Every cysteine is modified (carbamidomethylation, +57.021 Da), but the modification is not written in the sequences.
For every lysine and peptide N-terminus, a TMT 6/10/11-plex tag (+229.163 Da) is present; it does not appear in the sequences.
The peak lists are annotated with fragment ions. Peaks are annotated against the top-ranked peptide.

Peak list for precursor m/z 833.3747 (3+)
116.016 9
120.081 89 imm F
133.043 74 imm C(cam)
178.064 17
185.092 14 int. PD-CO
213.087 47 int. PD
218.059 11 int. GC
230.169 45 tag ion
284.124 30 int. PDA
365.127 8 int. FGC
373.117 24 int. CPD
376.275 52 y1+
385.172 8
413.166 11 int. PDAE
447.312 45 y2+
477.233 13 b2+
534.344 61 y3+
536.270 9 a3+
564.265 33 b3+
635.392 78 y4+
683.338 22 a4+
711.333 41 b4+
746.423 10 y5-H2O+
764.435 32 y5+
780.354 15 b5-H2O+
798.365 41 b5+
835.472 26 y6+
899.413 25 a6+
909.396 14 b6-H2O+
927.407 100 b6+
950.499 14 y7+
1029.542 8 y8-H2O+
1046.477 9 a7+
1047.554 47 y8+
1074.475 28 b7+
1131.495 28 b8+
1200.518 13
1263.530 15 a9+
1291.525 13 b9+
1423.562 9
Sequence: SCSFSEFGCCPDAETSAK - 99%
Molecular formula: C98[13C]8H162N24[15N]2O37S3
Theoretical neutral mass: 2497.0965 Da
Explained intensity: 95%
Neutral mass: 2497.102 Da

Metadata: organism=Drosophila melanogaster. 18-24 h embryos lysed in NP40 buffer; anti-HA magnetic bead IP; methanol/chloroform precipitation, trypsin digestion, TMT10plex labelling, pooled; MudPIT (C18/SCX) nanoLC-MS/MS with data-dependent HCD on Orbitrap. Digest: trypsin. The fragmentation method was HCD, and the measurements were made on Orbitrap Fusion.